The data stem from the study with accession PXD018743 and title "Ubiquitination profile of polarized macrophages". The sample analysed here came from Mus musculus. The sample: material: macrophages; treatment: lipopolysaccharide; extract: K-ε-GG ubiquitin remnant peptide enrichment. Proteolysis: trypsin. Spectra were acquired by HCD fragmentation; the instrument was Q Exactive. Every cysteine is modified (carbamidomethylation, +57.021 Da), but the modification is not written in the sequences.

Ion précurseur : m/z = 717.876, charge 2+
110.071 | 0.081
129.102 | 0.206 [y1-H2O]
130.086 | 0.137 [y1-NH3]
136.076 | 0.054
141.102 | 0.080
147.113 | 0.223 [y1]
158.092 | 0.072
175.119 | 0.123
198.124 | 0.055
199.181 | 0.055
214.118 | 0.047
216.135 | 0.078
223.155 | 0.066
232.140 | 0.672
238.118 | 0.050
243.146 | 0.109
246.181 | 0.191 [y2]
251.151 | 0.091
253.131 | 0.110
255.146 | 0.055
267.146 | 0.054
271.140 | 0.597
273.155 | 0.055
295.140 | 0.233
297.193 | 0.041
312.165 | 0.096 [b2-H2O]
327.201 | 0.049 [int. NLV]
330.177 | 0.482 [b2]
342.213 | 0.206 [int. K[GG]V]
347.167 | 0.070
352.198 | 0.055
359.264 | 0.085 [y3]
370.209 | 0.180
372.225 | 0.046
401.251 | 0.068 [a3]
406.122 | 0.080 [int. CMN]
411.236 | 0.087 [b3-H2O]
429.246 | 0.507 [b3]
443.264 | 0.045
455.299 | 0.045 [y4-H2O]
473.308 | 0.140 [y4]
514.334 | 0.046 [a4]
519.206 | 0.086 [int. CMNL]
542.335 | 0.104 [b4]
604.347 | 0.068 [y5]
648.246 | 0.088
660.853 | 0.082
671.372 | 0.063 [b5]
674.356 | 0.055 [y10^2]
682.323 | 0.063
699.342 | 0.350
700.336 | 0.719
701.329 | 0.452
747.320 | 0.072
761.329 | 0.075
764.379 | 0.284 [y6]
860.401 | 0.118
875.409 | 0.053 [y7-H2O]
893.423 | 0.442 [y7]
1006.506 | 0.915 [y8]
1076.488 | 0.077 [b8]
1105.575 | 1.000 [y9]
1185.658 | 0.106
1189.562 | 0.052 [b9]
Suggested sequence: SK[GG]VLECMNLVK
Est. probability: 99%
Next best: none
Modified residues: a diglycine remnant of ubiquitin on K2 | Explained intensity: 52% | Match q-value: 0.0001 | Protein's organism: Mus musculus